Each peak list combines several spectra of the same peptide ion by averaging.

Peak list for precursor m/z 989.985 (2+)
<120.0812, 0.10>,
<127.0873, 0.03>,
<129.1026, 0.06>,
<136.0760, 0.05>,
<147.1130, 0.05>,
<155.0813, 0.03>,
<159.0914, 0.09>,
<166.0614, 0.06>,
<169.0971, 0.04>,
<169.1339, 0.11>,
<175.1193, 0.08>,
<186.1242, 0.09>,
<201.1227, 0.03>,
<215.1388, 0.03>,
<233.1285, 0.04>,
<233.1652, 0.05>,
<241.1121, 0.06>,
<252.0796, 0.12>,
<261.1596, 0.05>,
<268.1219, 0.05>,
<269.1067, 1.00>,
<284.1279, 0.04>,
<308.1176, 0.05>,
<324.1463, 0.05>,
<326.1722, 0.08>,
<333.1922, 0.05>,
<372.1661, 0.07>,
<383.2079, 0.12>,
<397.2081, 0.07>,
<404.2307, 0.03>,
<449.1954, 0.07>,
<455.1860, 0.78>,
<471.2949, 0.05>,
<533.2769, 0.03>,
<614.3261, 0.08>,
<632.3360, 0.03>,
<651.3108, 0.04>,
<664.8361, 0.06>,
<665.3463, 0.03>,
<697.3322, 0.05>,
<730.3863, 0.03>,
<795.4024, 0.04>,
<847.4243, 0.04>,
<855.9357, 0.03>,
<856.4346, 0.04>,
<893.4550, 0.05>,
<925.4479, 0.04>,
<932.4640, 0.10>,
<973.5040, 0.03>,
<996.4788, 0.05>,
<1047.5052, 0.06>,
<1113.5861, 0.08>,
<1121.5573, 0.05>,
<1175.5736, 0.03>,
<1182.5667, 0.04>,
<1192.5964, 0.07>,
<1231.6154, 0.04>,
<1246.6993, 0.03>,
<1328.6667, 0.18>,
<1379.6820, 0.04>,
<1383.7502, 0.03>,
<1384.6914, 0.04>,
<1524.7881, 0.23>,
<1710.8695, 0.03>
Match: MHWPVPAIDHYVEAWK
Chance of being right: 99%
PTMs: none
Chemical formula: C95H131N23O22S
Backbone bonds with an ion: 11 of 15
Source protein: Methylglyoxal reductase DkgA (dkgA, Q46857)
Position in protein: 106-121
Labelled peaks:
- 129.10: y1-H2O
- 136.08: imm Y
- 147.11: y1
- 159.09: imm W
- 169.10: internal PA
- 241.11: a2
- 269.11: b2
- 324.15: internal HW
- 333.19: y2
- 383.21: internal WPV
- 397.21: internal PAID
- 404.23: y3
- 455.19: b3
- 533.28: y4
- 614.33: y5-H2O
- 632.34: y5
- 651.31: b5
- 664.84: y11^2
- 665.35: y11^2 M+1
- 697.33: internal PAIDHY
- 795.40: y6
- 847.42: y14-NH3^2
- 855.94: y14^2
- 856.43: y14^2 M+1
- 1047.51: b9
- 1231.62: y10
- 1328.67: y11
- 1524.79: y13
- 1710.87: y14

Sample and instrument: The biological source of the sample is Escherichia coli. Which fragmentation method? HCD.